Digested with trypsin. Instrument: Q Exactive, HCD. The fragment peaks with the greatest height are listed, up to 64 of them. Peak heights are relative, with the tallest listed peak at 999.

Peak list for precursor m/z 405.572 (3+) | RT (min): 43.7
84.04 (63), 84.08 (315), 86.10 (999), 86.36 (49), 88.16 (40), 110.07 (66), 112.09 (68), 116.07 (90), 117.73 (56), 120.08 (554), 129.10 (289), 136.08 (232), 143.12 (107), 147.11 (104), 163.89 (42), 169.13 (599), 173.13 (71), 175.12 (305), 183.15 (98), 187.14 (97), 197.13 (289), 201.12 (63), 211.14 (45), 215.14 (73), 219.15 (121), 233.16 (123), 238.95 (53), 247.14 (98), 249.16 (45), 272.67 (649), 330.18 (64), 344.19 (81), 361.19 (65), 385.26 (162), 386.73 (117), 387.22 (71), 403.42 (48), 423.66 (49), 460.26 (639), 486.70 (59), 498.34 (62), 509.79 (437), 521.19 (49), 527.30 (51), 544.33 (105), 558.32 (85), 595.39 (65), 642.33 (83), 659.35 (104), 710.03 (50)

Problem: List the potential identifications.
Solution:
* VPVFLDGGVRR | secure, 99%

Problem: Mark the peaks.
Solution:
- 86.10: imm L/I
- 112.09: imm R-NH3
- 120.08: imm F
- 169.13: a2
- 175.12: y1
- 197.13: b2
- 219.15: internal-VF-CO
- 247.14: internal-VF
- 272.67: y5++
- 330.18: y6++
- 344.19: internal-PVF
- 386.73: y7++
- 460.26: y8++
- 509.79: y9++
- 527.30: y5-NH3
- 544.33: y5
- 558.32: y10++
- 642.33: y6-NH3
- 659.35: y6

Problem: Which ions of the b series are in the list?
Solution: b2.

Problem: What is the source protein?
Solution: Glycolate oxidase 2 (GLO2, Q9LRS0), residues 280 to 290 (other genes whose proteins hold it: 4).